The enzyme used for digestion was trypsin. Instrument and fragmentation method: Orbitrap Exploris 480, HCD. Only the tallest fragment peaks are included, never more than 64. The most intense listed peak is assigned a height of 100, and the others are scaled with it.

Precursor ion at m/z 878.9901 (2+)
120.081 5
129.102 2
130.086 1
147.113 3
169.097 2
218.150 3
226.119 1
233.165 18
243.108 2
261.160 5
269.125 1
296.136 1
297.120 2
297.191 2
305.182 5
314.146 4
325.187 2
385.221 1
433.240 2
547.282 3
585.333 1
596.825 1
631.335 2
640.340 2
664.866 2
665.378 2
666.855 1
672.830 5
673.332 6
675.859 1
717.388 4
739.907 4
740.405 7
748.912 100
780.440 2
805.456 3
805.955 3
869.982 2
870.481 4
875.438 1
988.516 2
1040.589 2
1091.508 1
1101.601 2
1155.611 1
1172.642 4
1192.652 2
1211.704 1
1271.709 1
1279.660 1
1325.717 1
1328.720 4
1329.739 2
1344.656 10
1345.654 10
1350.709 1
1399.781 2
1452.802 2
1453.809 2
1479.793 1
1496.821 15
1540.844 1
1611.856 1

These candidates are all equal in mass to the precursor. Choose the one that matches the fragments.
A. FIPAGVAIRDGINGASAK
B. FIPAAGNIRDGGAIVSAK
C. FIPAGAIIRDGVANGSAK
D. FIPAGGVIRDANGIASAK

(A)
Per candidate, the matched b and y ions number 20 for A, 11 for B, 13 for C and 12 for D.

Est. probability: 0.99
Fragment assignments: immonium F (120.081), y1-H2O (129.102), y1-NH3 (130.086), y1 (147.113), int(PA) (169.097), y2 (218.150), int(PAG) (226.119), a2 (233.165), b2 (261.160), y3 (305.182), int(PAGV) (325.187), int(IRD) (385.221), y5 (433.240), y6 (547.282), b6 (585.333), y14²⁺ (664.866), y8 (717.388), y16-H2O²⁺ (739.907), y16-NH3²⁺ (740.405), y16²⁺ (748.912), y17²⁺ (805.456), y17²⁺ iso1 (805.955), parent-H2O²⁺ (869.982), parent-NH3²⁺ (870.481), y10 (988.516), b10 (1040.589), y11 (1101.601), y12-NH3 (1155.611), y12 (1172.642), y13 (1271.709), y14 (1328.720), y15 (1399.781), b15 (1452.802), b15 iso1 (1453.809), y16-NH3 (1479.793), y16 (1496.821)
Likely also present: ANGAVPGVTDFSHTLDR [z=2] - b3 (243.108), b4 (314.146), y7 (875.438), y9 (1091.508), y12 (1344.656)